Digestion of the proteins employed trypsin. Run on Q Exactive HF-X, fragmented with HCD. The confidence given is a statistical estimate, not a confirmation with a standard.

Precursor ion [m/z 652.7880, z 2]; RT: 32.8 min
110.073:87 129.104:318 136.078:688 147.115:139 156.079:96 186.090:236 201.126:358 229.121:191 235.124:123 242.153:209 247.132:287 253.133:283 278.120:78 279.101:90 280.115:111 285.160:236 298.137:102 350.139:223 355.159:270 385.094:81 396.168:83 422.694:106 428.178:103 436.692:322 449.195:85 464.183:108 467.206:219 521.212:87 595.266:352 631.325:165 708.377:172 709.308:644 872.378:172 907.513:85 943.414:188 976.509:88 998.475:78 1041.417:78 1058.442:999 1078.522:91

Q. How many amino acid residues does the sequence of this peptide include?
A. 13 residues long.

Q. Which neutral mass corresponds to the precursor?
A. M = (m/z − 1.00728) × 2 = 1303.561 Da.

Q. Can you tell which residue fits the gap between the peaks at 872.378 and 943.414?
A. The gap is 71.036, which matches alanine (A), residue mass 71.037.

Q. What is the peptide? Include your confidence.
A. HGGGSAQNYADID (0.99)

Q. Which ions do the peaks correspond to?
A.
- 247.132: y_2
- 396.168: b_5
- 467.206: b_6
- 595.266: b_7
- 298.137: b_7^2
- 709.308: b_8
- 355.159: b_8^2
- 872.378: b_9
- 436.692: b_9^2
- 943.414: b_10
- 1058.442: b_11
- 229.121: y_2-18
- 449.195: b_6-18
- 428.178: b_9-17^2
- 1041.417: b_11-17
- 521.212: b_11-17^2
- 350.139: int YAD
- 464.183: int NYAD
- 110.073: imm. H
- 136.078: imm. Y

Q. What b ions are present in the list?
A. b5, b6, b7, b8, b9, b10 and b11.

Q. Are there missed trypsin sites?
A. The peptide contains none.

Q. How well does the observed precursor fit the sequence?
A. By calculation the m/z is 652.7787, which means an error of +14.2 ppm.

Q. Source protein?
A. Elongation factor Tu (tuf, A0AAW8RE19, Carnobacterium divergens), residues 39 to 51 (other genes whose proteins hold it: 1).